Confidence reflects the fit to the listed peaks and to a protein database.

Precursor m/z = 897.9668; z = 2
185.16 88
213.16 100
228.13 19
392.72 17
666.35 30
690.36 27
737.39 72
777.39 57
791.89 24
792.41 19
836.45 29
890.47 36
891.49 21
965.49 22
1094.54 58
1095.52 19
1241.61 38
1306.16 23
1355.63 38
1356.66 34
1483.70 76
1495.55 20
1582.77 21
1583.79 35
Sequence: VLVGANFEEVAFDEKK
Probability: 99%
PTMs: none
Monoisotopic mass: 1793.9200 Da
Intensity explained: 67%
Bond coverage: 9 of 15
Protein: Protein disulfide-isomerase (P4hb, P09103)
Protein positions: 373-388
Observed mass: 1793.919 Da
Order not shown by the fragments: V1-L2, G4-A5, F12-K16
Peak identities: b2 = 213.16 | a2 = 185.16 | y13 = 1483.70 | y6 = 737.39 | y9 = 1094.54 | y11 = 1355.63 | y10 = 1241.61 | y5 = 666.35 | y7 = 836.45 | y14++ = 791.89 | y8 = 965.49 | y14 = 1582.77 | int. VGA = 228.13

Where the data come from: Species sampled: Mus musculus. Protease for the digest: trypsin. Fragmentation was carried out by HCD, with Orbitrap Exploris 480 as the instrument.